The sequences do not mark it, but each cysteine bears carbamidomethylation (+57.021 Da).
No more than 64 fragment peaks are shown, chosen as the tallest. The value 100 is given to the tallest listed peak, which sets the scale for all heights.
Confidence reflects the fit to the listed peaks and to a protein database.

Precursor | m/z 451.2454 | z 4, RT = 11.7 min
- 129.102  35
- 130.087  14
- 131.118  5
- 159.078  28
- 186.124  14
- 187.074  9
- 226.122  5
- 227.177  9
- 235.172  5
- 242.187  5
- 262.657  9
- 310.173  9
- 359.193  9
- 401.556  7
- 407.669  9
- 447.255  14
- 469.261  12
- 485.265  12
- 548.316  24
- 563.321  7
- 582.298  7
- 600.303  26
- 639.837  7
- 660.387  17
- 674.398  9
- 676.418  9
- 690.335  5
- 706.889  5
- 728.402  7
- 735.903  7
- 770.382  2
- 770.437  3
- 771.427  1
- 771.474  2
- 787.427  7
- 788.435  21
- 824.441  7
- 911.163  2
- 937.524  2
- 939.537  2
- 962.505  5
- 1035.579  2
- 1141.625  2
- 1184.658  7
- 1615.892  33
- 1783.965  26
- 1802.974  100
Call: DAGKIDKHLYHTLYK - 99%
PTMs: none | Chemical formula: C83H128N22O23 | Precursor mass error: +0.1 ppm | Intensity explained: 42% | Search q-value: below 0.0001 | Precursor neutral mass: 1800.952 Da
Peak annotations:
* 129.102 = y1-H2O
* 1615.892 = y13
* 159.078 = a2
* 600.303 = b6
* 130.087 = y1-NH3
* 485.265 = b5
* 469.261 = y7^2+
* 187.074 = b2
* 262.657 = y4^2+
* 310.173 = y2
* 401.556 = y9^3+
* 582.298 = b6-H2O
* 639.837 = b11^2+
* 728.402 = b7
* 824.441 = y6
* 1184.658 = y9-H2O
* 706.889 = y11-H2O^2+
* 937.524 = y7
* 771.427 = y12-NH3^2+

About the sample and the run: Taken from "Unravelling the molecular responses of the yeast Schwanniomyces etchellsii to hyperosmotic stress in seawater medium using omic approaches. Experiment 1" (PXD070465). Experimental condition: organism: Schwanniomyces etchellsii; strain: CECT 11406; material: yeast cells. The proteins were cleaved with trypsin. Acquired on TripleTOF 6600+.